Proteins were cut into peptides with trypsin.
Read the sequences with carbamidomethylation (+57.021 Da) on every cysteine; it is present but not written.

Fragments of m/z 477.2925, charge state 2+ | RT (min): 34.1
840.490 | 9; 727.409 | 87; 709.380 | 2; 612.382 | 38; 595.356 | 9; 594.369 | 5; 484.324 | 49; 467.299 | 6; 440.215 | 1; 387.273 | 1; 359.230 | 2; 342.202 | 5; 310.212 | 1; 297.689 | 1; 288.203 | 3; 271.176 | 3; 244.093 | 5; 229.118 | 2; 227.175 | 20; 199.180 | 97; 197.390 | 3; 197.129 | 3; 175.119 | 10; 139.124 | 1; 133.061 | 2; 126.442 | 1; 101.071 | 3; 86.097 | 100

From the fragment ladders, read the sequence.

Precursor m/z 477.2925 at 2+ works out to 952.570 Da neutral mass.

y series, read from the C-terminus, beginning at water plus a proton (19.018):
y1 175.119: +156.101 = R
y2 288.203: +113.084 = L/I
y3 387.273: +99.070 = V
y4 484.324: +97.051 = P
y5 612.382: +128.058 = Q
y6 727.409: +115.027 = D
y7 840.490: +113.081 = L/I
Final y -> MH+: 113.09 = L/I

b ions, from the N-terminus, starting at a proton (1.007):
b2 227.175: +226.168 = a mass that would fit L/I + L/I
b3 342.202: +115.027 = D

Peptide matched to the spectrum: LIDQPVIR, computed mass 952.571 Da. The steps do not tell L from I, so the letters chosen there are not shown by the ladders.

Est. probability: 99%
What each peak is: 86.097 imm. L/I; 101.071 imm. Q; 175.119 y(1); 197.129 internal PV; 199.180 a(2); 227.175 b(2); 229.118 internal ID; 244.093 internal DQ; 271.176 y(2)-NH3; 288.203 y(2); 310.212 internal PVI; 342.202 b(3); 387.273 y(3); 440.215 internal DQPV; 467.299 y(4)-NH3; 484.324 y(4); 595.356 y(5)-NH3; 612.382 y(5); 727.409 y(6); 840.490 y(7)